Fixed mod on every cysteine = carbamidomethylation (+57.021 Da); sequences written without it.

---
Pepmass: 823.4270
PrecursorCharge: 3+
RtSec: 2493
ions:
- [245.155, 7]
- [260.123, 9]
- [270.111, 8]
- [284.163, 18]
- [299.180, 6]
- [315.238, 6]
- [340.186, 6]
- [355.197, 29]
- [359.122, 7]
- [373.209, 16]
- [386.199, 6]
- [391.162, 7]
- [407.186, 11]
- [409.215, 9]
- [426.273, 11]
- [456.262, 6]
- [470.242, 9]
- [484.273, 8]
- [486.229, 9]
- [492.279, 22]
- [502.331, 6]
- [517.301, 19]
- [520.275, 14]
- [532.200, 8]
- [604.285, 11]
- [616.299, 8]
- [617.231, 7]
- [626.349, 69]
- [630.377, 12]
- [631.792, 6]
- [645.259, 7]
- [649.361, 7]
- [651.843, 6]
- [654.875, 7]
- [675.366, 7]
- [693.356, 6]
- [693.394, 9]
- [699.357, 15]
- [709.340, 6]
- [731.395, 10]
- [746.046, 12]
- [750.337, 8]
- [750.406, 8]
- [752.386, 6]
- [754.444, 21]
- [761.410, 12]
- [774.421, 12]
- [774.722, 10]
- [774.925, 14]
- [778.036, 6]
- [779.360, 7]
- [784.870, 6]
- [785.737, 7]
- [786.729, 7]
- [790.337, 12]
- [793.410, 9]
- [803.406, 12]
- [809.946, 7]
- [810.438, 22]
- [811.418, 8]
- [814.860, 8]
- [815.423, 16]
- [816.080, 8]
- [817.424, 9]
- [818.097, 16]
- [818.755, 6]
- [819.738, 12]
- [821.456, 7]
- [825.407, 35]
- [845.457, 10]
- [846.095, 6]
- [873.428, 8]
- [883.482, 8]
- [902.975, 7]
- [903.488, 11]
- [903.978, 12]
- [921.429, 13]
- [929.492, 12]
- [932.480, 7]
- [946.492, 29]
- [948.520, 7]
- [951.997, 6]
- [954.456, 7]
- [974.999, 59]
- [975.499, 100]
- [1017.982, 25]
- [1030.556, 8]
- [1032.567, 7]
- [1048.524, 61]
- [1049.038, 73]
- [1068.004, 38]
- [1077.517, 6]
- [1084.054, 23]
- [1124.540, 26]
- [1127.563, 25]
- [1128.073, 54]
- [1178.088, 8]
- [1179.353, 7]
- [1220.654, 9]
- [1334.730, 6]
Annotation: 626.349 y6 | 754.444 y7 | 883.482 y8 | 1030.556 y9 | 774.421 y14++ | 809.946 y15++ | 845.457 y16++ | 902.975 y17++ | 946.492 y18++ | 974.999 y19++ | 1048.524 y20++ | 1084.054 y21++ | 1127.563 y22++ | 1178.088 y23++ | 785.737 y23+++ | 373.209 b4 | 520.275 b5 | 779.360 b8 | 921.429 b10 | 284.163 b3-H2O | 355.197 b4-H2O | 1124.540 b22-NH3++ | 492.279 a5 | 817.424 prec-H2O+++ | 260.123 internal TSA | 774.925 y14++ M+1 | 975.499 y19++ M+1 | 1128.073 y22++ M+1
Best hit: ITSAFGSDAATIGVFFEKPPVEGK [firm, 99%]
PTMs: none
Elemental formula: C114H174N26O35
Monoisotopic mass: 2467.2635 Da
Share of listed intensity explained: 47%
Backbone bonds with an ion: 14 of 23
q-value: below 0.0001

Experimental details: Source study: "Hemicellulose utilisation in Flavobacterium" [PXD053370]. The biological source of the sample is Flavobacterium sp. F52. The sample: strain: DSM2064 (UW101); material: whole cells; medium: minimal A medium with glucose. The enzyme used for digestion was trypsin. Instrument = Orbitrap Fusion.